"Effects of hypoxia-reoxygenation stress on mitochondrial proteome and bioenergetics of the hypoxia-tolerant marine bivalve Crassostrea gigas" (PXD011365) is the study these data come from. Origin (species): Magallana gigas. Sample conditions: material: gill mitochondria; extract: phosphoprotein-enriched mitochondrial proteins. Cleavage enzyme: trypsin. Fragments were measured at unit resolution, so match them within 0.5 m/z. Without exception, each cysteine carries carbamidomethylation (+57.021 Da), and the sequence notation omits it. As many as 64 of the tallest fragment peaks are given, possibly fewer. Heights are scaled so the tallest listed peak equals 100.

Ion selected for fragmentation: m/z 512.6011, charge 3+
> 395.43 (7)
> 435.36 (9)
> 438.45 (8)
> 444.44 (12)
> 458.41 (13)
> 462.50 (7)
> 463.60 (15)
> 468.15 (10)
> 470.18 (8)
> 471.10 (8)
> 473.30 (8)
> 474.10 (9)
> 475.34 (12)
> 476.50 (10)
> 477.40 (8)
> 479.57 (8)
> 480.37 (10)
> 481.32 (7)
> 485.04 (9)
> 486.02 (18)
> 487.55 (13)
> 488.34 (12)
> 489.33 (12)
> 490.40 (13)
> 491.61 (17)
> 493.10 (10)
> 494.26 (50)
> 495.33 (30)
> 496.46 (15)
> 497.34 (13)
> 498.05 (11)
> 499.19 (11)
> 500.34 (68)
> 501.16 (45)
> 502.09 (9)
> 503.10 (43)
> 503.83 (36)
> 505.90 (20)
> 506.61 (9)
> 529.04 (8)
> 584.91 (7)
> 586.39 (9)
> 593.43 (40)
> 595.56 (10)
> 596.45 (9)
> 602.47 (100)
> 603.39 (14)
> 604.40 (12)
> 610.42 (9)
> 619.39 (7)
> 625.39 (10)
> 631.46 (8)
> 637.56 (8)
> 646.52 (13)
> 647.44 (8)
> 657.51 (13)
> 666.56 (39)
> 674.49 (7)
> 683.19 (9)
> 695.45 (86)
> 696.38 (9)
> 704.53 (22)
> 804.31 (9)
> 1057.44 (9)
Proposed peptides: {"GFKPNMEKEEAKK": "high, 99%"}
PTMs: none; Mass error: +0.1 ppm; Cleavages seen: 6 of 12; From protein: Proteasome subunit beta (CGI_10011558, K1PVF6); Location: 180-192
Marked peaks: 602.47 = y10 2+, 695.45 = b12 2+, 666.56 = y11 2+, 475.34 = y4, 804.31 = b7, 631.46 = b11 2+